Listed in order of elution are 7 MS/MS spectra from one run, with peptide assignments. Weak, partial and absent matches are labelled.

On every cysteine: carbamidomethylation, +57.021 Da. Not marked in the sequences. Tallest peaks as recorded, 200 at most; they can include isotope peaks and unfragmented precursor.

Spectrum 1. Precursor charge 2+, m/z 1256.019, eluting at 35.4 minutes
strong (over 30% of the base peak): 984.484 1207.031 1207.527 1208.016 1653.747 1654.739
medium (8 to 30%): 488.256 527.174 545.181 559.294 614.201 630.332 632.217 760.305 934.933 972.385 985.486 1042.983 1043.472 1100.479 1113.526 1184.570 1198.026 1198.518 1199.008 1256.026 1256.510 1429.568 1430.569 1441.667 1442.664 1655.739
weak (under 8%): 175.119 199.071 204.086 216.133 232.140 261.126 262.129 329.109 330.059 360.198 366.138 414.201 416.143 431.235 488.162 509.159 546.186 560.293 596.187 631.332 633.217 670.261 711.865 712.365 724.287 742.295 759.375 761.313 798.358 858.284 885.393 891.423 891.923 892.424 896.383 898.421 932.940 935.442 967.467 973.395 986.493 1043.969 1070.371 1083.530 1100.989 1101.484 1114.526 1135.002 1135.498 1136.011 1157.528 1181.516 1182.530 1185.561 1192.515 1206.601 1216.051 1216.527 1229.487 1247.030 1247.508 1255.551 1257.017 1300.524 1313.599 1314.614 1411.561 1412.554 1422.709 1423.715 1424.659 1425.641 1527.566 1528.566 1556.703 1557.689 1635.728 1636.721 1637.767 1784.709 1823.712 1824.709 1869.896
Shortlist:
  SGS[+79.9663]DSESKPDQEAEPQEAAGAQGR: 0.85
  S[+79.9663]GSDSESKPDQEAEPQEAAGAQGR: 0.10
Chemical formula: C95H152N31O47P; Residues whose order the peaks leave open: S1-S3, S5-E6, P15-Q16
Annotated peaks (first sequence):
  175.12 y1
  216.13 int. SK
  232.14 y2
  329.11 b4-98
  360.20 y3
  416.14 b5-98
  431.24 y4
  488.26 y5
  545.18 b6-98
  546.19 b6-98 M+1
  559.29 y6
  560.29 y6 M+1
  630.33 y7
  631.33 y7 M+1
  632.22 b7-98
  633.22 b7-98 M+1
  759.38 y8
  760.31 b8-98
  761.31 b8-98 M+1
  858.28 b8
  891.42 y17^2
  891.92 y17^2 M+1
  892.42 y17^2 M+2
  934.93 y18^2
  935.44 y18^2 M+1
  967.47 y10-17
  972.39 b10-98
  973.40 b10-98 M+1
  984.48 y10
  985.49 y10 M+1
  986.49 y10 M+2
  1042.98 y20^2
  1070.37 b10
  1100.48 y21^2
  1100.99 y21^2 M+1
  1113.53 y11
  1114.53 y11 M+1
  1135.00 y22-98^2
  1135.50 y22-98^2 M+1
  1184.57 y12
  1207.03 precursor-98^2
  1207.53 precursor-98^2 M+1
  1229.49 b12-98
  1247.51 precursor-17^2
  1300.52 b13-98
  1313.60 y13
  1429.57 b14-98
  1430.57 b14-98 M+1
  1441.67 y14
  1442.66 y14 M+1
  1556.70 y15
  1635.73 y16-18
  1636.72 y16-17
  1653.75 y16
  1654.74 y16 M+1
  1655.74 y16 M+2

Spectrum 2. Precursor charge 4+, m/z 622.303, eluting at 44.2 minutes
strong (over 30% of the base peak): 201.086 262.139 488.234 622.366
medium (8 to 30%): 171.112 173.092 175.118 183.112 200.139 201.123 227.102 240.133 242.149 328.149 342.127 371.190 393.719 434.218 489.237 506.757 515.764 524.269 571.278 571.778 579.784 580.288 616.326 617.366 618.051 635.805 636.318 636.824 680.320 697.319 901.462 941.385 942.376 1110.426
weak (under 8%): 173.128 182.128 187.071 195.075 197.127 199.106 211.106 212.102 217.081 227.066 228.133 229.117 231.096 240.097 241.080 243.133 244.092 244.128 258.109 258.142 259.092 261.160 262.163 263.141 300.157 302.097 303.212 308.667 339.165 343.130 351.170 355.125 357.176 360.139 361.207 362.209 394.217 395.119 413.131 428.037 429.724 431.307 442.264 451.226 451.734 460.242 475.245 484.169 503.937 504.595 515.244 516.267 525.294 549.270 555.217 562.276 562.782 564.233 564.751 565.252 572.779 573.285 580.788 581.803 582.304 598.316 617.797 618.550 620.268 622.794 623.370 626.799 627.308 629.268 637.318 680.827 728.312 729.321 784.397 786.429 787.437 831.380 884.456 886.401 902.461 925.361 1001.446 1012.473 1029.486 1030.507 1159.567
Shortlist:
  QVEKN[+0.9840]DEDQKIEQDGIKPEDK: 0.40
  QVEKNDEDQKIEQDGIKPEDK isolated at M+1: 0.30
  QVEKNDEDQ[+0.9840]KIEQDGIKPEDK: 0.10
  Q[+0.9840]VEKNDEDQKIEQDGIKPEDK: 0.10
Annotated peaks (first sequence):
  200.14 a2
  211.11 b2-17
  228.13 b2
  244.13 y2-18
  262.14 y2
  263.14 y2 M+1
  300.16 y5-17^2
  308.67 y5^2
  339.17 b3-18
  342.13 int. PED
  343.13 int. PED M+1
  357.18 b3
  371.19 int. IEQ
  393.72 y7^2
  394.22 y7^2 M+1
  451.23 y8^2
  488.23 y4
  489.24 y4 M+1
  506.76 y9-17^2
  571.28 y10-17^2
  571.78 y10-17^2 M+1
  579.78 y10^2
  580.29 y10^2 M+1
  580.79 y10^2 M+2
  598.32 y5-18
  616.33 y5
  617.80 precursor-18^4
  618.05 precursor-17^4
  627.31 y11-18^2
  636.32 y11^2
  636.82 y11^2 M+1
  697.32 b6-18
  786.43 y7
  901.46 y8
  902.46 y8 M+1
  941.39 b8-18
  942.38 b8-17
  1001.45 y17^2
  1012.47 y9-17

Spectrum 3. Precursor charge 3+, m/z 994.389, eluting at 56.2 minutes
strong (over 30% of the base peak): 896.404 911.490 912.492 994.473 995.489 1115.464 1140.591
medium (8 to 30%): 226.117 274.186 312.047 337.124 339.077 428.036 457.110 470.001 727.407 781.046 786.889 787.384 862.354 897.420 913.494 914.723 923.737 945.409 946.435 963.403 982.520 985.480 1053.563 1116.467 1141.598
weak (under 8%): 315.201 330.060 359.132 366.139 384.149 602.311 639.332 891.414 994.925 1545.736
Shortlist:
  SRDESASETS[+79.9663]T[+79.9663]PS[+79.9663]EHSAAPSPQVEVR: 0.70
  SRDESASET[+79.9663]ST[+79.9663]PS[+79.9663]EHSAAPSPQVEVR: 0.05
Annotated peaks (first sequence):
  226.12 int. PQ
  274.19 y2
  639.33 y12^2
  727.41 y6
  786.89 y15-98^2
  787.38 y15-98^2 M+1
  862.35 b8
  911.49 y8
  912.49 y8 M+1
  913.49 y8 M+2
  963.40 b9
  982.52 y9
  1053.56 y10
  1140.59 y11
  1141.60 y11 M+1

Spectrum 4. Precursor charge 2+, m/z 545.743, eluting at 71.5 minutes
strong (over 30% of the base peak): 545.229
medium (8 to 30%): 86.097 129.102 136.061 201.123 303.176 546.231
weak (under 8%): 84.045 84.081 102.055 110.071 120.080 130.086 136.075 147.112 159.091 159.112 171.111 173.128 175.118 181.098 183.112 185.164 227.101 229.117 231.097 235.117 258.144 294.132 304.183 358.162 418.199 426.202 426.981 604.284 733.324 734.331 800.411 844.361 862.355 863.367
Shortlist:
  DLEEWN[+0.9840]QR: 0.95
Chemical formula: C46H67N13O18; Residues whose order the peaks leave open: D1-L2
Annotated peaks:
  84.05 E-18 immonium
  86.10 L/I immonium
  102.06 E immonium
  159.09 W immonium
  175.12 y1
  201.12 a2
  229.12 b2
  294.13 y4-17^2
  303.18 y2
  358.16 b3
  418.20 y3
  604.28 y4
  733.32 y5
  734.33 y5 M+1
  844.36 y6-18
  862.36 y6

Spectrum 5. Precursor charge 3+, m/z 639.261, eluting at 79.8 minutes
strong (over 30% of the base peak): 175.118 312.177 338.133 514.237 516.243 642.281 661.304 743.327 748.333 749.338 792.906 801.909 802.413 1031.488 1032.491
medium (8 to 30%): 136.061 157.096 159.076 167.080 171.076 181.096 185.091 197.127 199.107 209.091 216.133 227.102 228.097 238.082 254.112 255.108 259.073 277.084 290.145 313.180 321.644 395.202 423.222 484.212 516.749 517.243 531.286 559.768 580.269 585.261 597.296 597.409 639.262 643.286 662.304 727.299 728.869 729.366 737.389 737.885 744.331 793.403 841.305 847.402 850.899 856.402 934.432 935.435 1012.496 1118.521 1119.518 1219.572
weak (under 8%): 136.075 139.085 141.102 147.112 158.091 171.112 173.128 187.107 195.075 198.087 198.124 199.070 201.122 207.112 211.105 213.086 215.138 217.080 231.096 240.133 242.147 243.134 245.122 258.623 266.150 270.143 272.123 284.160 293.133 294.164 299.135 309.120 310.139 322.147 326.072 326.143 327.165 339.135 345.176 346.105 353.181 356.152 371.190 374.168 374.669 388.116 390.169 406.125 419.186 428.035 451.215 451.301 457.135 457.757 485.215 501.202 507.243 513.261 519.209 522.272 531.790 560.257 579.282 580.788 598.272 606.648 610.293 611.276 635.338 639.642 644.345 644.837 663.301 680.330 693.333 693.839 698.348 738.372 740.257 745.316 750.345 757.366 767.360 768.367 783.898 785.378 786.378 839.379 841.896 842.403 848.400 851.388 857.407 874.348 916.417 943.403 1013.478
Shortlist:
  EPELEM[+15.9949]ESLTGS[+79.9663]PEDR isolated at M+1: 0.99
Chemical formula: C74H120N19O36PS; Residues whose order the peaks leave open: E1-P2, E3-E5, M6-E7, S8-L9, G11-S12
Annotated peaks:
  158.09 y1-17
  175.12 y1
  199.11 a2
  209.09 b2-18
  227.10 b2
  258.62 y4^2
  290.15 y2
  293.13 y5-98^2
  321.64 y6-98^2
  322.15 y6-98^2 M+1
  326.07 int. TGS[+79.9663]
  338.13 b3-18
  339.14 b3-18 M+1
  388.12 int. EM[+15.9949]E-18
  390.17 int. LEM[+15.9949]
  406.13 int. EM[+15.9949]E
  419.19 y3
  451.22 b4-18
  516.24 y4
  517.24 y4 M+1
  519.21 int. ELEM[+15.9949]
  585.26 y5-98
  598.27 b5
  642.28 y6-98
  643.29 y6-98 M+1
  727.30 b6-18
  740.26 y6
  743.33 y7-98
  744.33 y7-98 M+1
  841.31 y7
  874.35 b7

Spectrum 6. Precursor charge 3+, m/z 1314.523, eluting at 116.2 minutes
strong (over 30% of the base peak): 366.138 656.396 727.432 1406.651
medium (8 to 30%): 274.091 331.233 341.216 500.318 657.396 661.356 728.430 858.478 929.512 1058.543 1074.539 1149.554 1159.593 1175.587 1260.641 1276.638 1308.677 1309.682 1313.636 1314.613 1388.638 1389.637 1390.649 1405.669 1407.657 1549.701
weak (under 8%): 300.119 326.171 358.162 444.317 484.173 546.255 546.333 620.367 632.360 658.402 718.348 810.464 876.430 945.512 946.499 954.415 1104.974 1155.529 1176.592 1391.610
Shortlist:
  IDEPST[+79.9663]PYHSM[+15.9949]MGDDEDACSDTETTEAMAPDILAK isolated at M+2: 0.30
  IDEPS[+79.9663]TPYHSM[+15.9949]MGDDEDACSDTETTEAMAPDILAK isolated at M+2: 0.15
  IDEPS[+79.9663]TPYHSMM[+15.9949]GDDEDACSDTETTEAMAPDILAK isolated at M+2: 0.15
  IDEPSTPYHSM[+15.9949]MGDDEDACS[+79.9663]DTETTEAMAPDILAK isolated at M+2: 0.10
Annotated peaks (first sequence):
  326.17 int. PDI
  331.23 y3
  358.16 b3
  444.32 y4
  656.40 y6
  657.40 y6 M+1
  658.40 y6 M+2
  727.43 y7
  728.43 y7 M+1
  858.48 y8
  929.51 y9
  1058.54 y10
  1159.59 y11
  1260.64 y12

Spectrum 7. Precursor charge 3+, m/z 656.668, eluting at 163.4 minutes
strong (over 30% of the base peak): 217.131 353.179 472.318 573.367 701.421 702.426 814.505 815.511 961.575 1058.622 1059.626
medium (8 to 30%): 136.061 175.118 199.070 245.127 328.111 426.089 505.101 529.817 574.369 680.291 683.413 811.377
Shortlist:
  S[+79.9663]EEPSVSIPFLQTALLR isolated at M+1: 0.85
  S[+79.9663]EEPSVSLPFLQTALLR isolated at M+1: 0.10
Chemical formula: C85H140N21O30P; Residues whose order the peaks leave open: S1-E3, P4-I8, A14-L16
Annotated peaks (first sequence):
  175.12 y1
  199.07 b2-98
  217.13 int. PF-28
  245.13 int. PF
  328.11 b3-98
  426.09 b3
  472.32 y4
  529.82 y9^2
  573.37 y5
  574.37 y5 M+1
  683.41 y6-18
  701.42 y6
  702.43 y6 M+1
  811.38 b8-98
  814.51 y7
  815.51 y7 M+1
  961.58 y8
  1058.62 y9
  1059.63 y9 M+1

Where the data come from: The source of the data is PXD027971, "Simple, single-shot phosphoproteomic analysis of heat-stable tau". Organisms in this study: Macaca mulatta and Rattus norvegicus. The study develops an antibody-free, single-shot LC-MS/MS method to profile phosphorylation across the whole heat-stable tau protein, first in young versus aged rat frontal cortex and then in rhesus macaque prefrontal cortex. Macaques of different ages, young (<18 years) and aged (>18 years), including an aged animal with known low tau phosphorylation, were analysed. Each sample was run as total lysate and after TiO2 phosphopeptide enrichment, using either DTT or TCEP reduction. Recorded for this sample: material: dorsolateral prefrontal cortex; time: 7 years of age; age group: young; extract: heat-stable fraction, TiO2 phosphopeptide enrichment. The proteins were cleaved with trypsin. MS used: Q Exactive.